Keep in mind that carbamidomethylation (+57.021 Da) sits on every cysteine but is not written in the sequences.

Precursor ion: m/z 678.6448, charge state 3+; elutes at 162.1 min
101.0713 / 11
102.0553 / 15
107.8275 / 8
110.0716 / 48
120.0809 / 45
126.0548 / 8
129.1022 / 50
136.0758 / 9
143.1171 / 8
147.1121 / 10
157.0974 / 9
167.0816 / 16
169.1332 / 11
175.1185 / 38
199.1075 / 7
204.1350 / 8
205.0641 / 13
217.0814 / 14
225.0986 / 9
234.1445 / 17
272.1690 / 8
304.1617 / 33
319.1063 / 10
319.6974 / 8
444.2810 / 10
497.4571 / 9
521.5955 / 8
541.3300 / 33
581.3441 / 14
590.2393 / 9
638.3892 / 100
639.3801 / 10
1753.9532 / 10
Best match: M(ox)GNLQNS(ph)PVNMNPPPLSK, probable
Modifications: oxidation on M1 and phosphorylation on S7
Elemental formula: C82H137N24O30PS2
Calculated mass: 2032.9111 Da
Precursor error: +0.7 ppm
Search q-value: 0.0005
Species: Homo sapiens
Neutral mass: 2032.913 Da
Peaks accounted for: 101.0713 -> imm. Q, 129.1022 -> y1-H2O, 147.1121 -> y1, 205.0641 -> b2, 234.1445 -> y2, 319.1063 -> b3, 319.6974 -> y6++, 444.2810 -> y4, 541.3300 -> y5, 638.3892 -> y6

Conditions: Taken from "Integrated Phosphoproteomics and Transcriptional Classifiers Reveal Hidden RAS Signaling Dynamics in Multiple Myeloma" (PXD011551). The sample derives from Homo sapiens. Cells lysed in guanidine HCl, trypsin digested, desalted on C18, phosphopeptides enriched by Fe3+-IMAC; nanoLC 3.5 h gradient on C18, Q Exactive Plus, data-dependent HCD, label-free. Digestion protease: trypsin. The mass spectrometer used was Q Exactive Plus, with HCD as the fragmentation method.